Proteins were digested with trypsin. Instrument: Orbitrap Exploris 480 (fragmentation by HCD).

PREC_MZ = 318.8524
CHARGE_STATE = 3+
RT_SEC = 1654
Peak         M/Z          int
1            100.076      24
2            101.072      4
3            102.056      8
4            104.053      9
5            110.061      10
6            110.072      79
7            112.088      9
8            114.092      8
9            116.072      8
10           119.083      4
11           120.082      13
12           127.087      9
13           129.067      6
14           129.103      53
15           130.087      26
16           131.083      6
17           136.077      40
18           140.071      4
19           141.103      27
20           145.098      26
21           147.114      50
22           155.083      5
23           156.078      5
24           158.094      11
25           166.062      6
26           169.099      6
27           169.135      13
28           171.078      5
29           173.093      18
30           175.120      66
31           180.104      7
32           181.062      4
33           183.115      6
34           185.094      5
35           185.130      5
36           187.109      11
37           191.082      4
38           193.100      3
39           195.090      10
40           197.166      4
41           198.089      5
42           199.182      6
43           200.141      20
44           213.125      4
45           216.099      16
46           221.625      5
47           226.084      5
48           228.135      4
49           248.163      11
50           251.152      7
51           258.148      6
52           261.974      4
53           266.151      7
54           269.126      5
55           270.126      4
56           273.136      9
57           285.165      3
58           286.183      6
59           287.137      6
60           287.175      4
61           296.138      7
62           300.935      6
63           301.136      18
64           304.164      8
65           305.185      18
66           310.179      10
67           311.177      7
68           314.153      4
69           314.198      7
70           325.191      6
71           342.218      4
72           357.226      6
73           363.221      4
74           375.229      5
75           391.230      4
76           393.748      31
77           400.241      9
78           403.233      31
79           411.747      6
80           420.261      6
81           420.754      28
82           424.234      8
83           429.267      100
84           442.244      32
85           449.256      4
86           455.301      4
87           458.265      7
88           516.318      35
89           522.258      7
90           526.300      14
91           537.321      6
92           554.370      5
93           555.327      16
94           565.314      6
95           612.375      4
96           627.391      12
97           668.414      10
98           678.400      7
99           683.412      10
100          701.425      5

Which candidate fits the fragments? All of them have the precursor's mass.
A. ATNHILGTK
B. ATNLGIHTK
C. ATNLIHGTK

Result: C, ATNLIHGTK.

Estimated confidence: 99%
Fragment matches:
110.072  imm(H)
129.103  y1-H2O+
147.114  y1+
442.244  y4+
130.087  y1-NH3+
145.098  a2+
173.093  b2+
305.185  y3+
555.327  y5+
248.163  y2+
668.414  y6+
424.234  y4-H2O+
116.072  y2-NH3++
296.138  internal HGT
537.321  y5-H2O+
287.137  b3+
269.126  b3-H2O+
221.625  y4++
155.083  b2-H2O+
287.175  y3-H2O+